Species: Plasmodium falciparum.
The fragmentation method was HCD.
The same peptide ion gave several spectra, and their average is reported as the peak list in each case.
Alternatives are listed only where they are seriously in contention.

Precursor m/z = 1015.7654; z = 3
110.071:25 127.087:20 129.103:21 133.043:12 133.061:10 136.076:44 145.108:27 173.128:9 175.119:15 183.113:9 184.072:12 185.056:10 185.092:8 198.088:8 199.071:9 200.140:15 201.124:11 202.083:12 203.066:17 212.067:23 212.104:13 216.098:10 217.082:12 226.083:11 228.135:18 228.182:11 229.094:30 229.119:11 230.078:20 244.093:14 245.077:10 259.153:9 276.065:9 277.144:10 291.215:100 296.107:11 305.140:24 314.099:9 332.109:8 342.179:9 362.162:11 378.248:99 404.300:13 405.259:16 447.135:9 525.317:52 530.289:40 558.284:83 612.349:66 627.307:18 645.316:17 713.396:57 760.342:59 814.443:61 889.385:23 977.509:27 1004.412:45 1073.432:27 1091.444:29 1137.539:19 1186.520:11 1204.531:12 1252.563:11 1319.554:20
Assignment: [iTRAQ4plex]-C[Carbamidomethyl]GPVSDEDSLDSNGDTDC[Carbamidomethyl]YTTSFSK[iTRAQ4plex]
Estimated confidence: 0.99
Modified residues: an iTRAQ 4-plex tag on the N-terminus, carbamidomethylation on C1, carbamidomethylation on C18 and an iTRAQ 4-plex tag on K25; Theoretical neutral mass: 3044.2743 Da; Share of listed intensity explained: 78%; Backbone bonds with an ion: 19 of 24; Protein match: Dipeptidyl aminopeptidase 1 (DPAP1, Q8IIJ9); Protein positions: 159-183
Explained peaks:
| m/z | ion |
|---|---|
| 291.22 | y1 |
| 378.25 | y2 |
| 558.28 | b4 |
| 612.35 | y4 |
| 814.44 | y6 |
| 760.34 | b6 |
| 713.40 | y5 |
| 525.32 | y3 |
| 1004.41 | b8 |
| 136.08 | immonium Y |
| 530.29 | a4 |
| 1091.44 | b9 |
| 977.51 | y7 |
| 145.11 | tag ion |
| 1073.43 | b9-H2O |
| 305.14 | b1 |
| 889.39 | b7 |
| 1319.55 | b11 |
| 1137.54 | y8 |
| 627.31 | b5-H2O |
| 203.07 | internal SD |
| 645.32 | b5 |
| 217.08 | internal DT |
| 133.04 | immonium C(cam) |
| 184.07 | internal SN-H2O |
| 202.08 | internal SN |
| 1204.53 | b10 |
| 1186.52 | b10-H2O |
| 362.16 | b2 |
| 1252.56 | y9 |
| 229.12 | internal LD |
| 201.12 | internal SL |
| 245.08 | internal DE |
| 277.14 | a1 |
| 185.06 | internal SD-H2O |
| 183.11 | internal SL-H2O |
| 276.07 | internal DC[Carbamidomethyl] |
| 447.14 | internal SDED |
| 314.10 | internal SDE-H2O |
| 173.13 | internal SL-CO |
| 199.07 | internal DT-H2O |
| 332.11 | internal SDE |